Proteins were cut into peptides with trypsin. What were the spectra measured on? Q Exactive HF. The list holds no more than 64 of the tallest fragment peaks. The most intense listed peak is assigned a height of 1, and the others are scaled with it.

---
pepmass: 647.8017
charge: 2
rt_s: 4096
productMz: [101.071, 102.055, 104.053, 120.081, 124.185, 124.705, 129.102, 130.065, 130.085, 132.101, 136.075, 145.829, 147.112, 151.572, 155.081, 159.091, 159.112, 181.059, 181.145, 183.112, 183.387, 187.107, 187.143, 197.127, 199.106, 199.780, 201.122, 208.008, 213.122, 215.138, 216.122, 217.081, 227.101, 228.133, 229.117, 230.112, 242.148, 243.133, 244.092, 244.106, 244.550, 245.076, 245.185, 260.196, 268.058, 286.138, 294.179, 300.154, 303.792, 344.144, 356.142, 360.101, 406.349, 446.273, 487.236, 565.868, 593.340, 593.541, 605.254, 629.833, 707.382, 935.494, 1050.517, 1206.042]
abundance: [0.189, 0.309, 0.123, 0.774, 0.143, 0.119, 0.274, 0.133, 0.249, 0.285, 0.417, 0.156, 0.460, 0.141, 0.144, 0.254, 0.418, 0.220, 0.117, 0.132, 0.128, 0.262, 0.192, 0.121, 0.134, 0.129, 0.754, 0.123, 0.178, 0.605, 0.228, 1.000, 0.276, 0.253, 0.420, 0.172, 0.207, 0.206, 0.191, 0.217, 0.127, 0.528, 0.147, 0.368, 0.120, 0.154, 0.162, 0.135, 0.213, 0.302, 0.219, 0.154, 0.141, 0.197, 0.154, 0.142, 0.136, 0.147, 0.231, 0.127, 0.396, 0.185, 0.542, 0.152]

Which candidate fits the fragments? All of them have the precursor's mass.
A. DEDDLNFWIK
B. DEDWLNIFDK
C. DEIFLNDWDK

Selected: A, DEDDLNFWIK. Matched b and y ions: 9 for A, 5 for B and 3 for C.

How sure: very high, 99%
Assigned peaks:
a(2)+: 217.081
imm(F): 120.081
y(8)+: 1050.517
b(2)+: 245.076
y(1)+: 147.112
y(5)+: 707.382
y(2)+: 260.196
imm(E): 102.055
DDL internal: 344.144
y(1)-H2O+: 129.102
imm(W): 159.091
y(1)-NH3+: 130.085
y(3)+: 446.273
y(7)+: 935.494
b(3)+: 360.101
y(4)+: 593.340